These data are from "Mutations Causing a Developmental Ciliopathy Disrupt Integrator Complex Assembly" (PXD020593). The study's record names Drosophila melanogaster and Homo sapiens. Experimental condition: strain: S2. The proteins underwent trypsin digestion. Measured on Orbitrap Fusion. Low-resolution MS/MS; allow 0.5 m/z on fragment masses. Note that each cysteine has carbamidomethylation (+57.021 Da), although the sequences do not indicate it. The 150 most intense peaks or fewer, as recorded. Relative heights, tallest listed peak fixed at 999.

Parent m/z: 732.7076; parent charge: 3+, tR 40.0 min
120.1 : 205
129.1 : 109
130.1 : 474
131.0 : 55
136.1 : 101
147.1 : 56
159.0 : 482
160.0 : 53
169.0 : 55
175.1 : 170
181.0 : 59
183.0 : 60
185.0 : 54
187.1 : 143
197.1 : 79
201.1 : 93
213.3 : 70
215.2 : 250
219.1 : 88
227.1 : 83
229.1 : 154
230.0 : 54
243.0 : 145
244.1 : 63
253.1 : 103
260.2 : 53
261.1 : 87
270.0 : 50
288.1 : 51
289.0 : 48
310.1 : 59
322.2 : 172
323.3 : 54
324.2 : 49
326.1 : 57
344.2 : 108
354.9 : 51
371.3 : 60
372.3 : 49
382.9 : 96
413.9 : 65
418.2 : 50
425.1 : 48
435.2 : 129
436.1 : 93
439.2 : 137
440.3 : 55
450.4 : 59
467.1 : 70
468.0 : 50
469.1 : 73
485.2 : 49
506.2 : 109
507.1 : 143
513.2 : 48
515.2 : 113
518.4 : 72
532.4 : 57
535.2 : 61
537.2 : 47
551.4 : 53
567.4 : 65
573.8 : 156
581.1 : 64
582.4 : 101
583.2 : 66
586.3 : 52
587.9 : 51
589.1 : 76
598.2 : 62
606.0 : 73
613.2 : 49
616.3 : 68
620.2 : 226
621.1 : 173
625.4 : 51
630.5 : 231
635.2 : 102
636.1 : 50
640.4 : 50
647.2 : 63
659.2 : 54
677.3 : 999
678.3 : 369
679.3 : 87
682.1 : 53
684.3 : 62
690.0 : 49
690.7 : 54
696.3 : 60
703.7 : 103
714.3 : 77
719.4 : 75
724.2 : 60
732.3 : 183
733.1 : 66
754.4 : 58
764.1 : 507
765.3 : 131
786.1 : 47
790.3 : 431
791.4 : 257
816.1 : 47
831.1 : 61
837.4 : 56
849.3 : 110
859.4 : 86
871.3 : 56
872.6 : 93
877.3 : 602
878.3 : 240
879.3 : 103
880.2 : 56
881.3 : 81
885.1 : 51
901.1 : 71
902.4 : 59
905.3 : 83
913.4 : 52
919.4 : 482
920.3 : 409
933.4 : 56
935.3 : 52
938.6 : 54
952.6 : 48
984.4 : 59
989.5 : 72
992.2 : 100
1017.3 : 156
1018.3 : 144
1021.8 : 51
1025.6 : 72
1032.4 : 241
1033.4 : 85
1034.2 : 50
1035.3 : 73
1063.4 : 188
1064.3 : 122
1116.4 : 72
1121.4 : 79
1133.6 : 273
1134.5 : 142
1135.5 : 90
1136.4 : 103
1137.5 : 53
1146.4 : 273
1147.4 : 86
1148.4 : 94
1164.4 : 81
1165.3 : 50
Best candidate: HN[Deamidated]GPLDELWTLELGNAIFR
Confidence in the match: 0.98
Alternatives: n/a
Modified residues: deamidation on N2 | Calculated monoisotopic mass: 2195.1011 Da | Precursor mass error: -0.1 ppm | Residues whose order the peaks leave open: H1-N2, P4-D6
Labelled peaks: immonium F = 120.1, immonium W = 159.0, y1 = 175.1, b2 = 253.1, b3 = 310.1, y2 = 322.2, y3-NH3 = 418.2, y3 = 435.2, b8++ = 439.2, y4 = 506.2, b10-H2O++ = 573.8, y5 = 620.2, b6 = 635.2, b6 M+1 = 636.1, y6 = 677.3, y6 M+1 = 678.3, b12++ = 703.7, b7 = 764.1, b7 M+1 = 765.3, y7 = 790.3, y7 M+1 = 791.4, b8-H2O = 859.4, b8 = 877.3, b8 M+1 = 878.3, b16++ = 881.3, y8-NH3 = 902.4, y8 = 919.4, y9 = 1032.4, y9 M+1 = 1033.4, b9 = 1063.4, b9 M+1 = 1064.3, y10 = 1133.6, y10 M+1 = 1134.5, b10 = 1164.4, b10 M+1 = 1165.3